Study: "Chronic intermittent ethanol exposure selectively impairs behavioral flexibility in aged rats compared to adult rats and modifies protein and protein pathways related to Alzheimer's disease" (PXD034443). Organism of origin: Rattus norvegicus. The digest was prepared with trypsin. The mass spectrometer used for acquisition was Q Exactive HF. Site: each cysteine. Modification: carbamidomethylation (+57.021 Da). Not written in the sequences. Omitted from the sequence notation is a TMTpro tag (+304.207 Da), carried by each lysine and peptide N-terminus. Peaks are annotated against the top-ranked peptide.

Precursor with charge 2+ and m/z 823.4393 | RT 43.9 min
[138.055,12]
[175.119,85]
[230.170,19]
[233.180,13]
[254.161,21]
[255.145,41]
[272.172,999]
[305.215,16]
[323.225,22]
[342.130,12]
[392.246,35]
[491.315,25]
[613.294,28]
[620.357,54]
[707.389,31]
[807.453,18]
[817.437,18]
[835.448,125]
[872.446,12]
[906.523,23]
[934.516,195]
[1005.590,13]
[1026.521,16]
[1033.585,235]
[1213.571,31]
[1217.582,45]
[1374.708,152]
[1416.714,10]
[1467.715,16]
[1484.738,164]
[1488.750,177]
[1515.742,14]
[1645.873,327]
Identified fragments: 175.119 is y1 | 254.161 is y2-H2O | 255.145 is y2-NH3 | 272.172 is y2 | 305.215 is cleaved tag | 342.130 is int(PED) | 392.246 is b1 | 491.315 is b2 | 613.294 is y5 | 620.357 is b3 | 707.389 is b4 | 807.453 is a5 | 817.437 is b5-H2O | 835.448 is b5 | 906.523 is a6 | 934.516 is b6 | 1005.590 is a7 | 1026.521 is y9 | 1033.585 is b7 | 1374.708 is b10 | 1645.873 is precursor
Match: SVESQVVPEDPR 99%
Mods: only the fixed ones | Formula: C64[13C]7H117N17[15N]2O25 | Theoretical neutral mass: 1644.8644 Da | Intensity explained: 82% | Protein match: Kinase D-interacting substrate of 220 kDa (Kidins220, Q9EQG6) | Measured neutral mass: 1644.864 Da